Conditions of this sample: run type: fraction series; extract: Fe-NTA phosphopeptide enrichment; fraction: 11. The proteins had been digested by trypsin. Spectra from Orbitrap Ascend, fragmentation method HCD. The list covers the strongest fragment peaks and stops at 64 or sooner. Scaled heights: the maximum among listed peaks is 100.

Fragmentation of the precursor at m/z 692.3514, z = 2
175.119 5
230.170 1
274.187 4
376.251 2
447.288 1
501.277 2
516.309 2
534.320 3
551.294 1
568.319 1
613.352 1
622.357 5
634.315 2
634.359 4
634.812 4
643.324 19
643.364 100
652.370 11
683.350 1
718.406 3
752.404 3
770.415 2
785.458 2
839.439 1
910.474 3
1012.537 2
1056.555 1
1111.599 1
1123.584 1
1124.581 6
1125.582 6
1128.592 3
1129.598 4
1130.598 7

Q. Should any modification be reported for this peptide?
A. Yes, specifically a TMTpro tag on the N-terminus and phosphorylation on S8.

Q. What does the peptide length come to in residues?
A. It has 10 residues.

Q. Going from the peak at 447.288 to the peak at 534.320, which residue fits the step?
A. It works out to 87.032, which fits serine (S) (residue mass 87.032).

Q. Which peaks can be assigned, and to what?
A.
y1	175.119
y2	274.187
b1	376.251
b2	447.288
b3	534.320
b5	718.406
y5-H3PO4	568.319
y7-H3PO4	752.404
y8-H3PO4	839.439
y9-H3PO4	910.474
b3-H2O	516.309
b8-H3PO4	1012.537
b9-H3PO4	1111.599
prec-H3PO4^2+	643.364
prec-H2O^2+	683.350

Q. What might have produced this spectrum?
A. [TMTpro]-AASPSPQS[Phospho]VR (probable)

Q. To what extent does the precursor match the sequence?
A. Calc. m/z 692.3513, error +0.2 ppm.